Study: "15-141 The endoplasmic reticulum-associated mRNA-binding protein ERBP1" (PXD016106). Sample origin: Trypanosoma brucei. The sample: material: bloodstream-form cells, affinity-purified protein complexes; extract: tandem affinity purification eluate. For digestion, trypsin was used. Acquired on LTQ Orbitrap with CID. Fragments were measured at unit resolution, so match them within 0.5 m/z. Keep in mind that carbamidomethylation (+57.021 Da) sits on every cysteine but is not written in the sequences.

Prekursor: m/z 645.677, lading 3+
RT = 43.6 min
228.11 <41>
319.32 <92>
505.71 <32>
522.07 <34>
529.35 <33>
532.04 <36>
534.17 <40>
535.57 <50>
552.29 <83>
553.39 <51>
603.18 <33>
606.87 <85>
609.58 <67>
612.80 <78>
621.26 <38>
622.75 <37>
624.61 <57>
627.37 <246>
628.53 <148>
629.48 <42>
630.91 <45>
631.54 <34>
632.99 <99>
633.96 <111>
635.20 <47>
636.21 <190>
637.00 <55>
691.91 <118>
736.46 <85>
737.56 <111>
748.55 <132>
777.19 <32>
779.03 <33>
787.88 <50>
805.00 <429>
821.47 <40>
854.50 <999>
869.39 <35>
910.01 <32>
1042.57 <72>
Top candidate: VQVILPIDHVCHTEFK
How sure: 0.90
Modified residues: only the fixed ones; Molecular formula: C88H139N23O24S; Monoisotopic mass: 1934.0084 Da; Matched intensity: 45%; Precursor neutral mass: 1934.009 Da
Identified fragments: 854.50 y14++ | 805.00 y13++ | 748.55 y12++ | 691.91 y11++ | 606.87 y15-H2O+++ | 228.11 b2 | 529.35 y8++